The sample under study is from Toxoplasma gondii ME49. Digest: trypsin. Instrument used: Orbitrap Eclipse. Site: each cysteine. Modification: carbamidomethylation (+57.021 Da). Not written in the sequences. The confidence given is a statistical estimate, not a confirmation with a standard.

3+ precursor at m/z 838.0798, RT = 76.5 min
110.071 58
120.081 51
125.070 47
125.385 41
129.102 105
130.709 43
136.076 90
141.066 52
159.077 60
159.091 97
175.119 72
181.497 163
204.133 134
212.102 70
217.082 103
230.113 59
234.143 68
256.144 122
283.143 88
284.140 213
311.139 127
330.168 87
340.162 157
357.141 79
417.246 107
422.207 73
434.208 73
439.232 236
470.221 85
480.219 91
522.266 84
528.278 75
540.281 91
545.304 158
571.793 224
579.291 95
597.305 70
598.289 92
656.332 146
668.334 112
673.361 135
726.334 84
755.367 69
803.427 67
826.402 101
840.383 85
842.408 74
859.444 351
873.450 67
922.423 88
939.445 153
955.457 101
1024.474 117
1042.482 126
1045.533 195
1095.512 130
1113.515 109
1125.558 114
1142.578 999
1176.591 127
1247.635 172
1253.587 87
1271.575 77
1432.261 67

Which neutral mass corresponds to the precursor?
It is 2511.218 Da, since (m/z − 1.00728) × 3 gives that value.

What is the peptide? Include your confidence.
SAPGGQVTQSEASAVPWWQQNVGK (confidence 99%)

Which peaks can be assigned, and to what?
129.102	y1-H2O
141.066	b2-H2O
159.077	b2
159.091	immonium W
204.133	y2
212.102	int. PGG
217.082	int. SE
230.113	int. TQ
256.144	int. PW-CO
284.140	int. PW
340.162	int. PGGQ
417.246	y4
439.232	int. PGGQV
470.221	int. PWW
480.219	b6-H2O
528.278	y5-NH3
540.281	int. PGGQVT
545.304	y5
571.793	y9²⁺
579.291	b7-H2O
597.305	b7
656.332	y6-NH3
673.361	y6
726.334	int. PWWQQ
826.402	b9
840.383	int. PWWQQN
842.408	y7-NH3
859.444	y7
1024.474	b11-H2O
1042.482	b11
1045.533	y8
1095.512	b12-H2O
1113.515	b12
1125.558	y9-NH3
1142.578	y9
1253.587	b14-H2O
1271.575	b14

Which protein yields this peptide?
Uncharacterized protein (TGME49_203780, S8GE26), residues 905 to 928.

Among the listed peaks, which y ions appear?
y2, y4, y5, y6, y7, y8 and y9.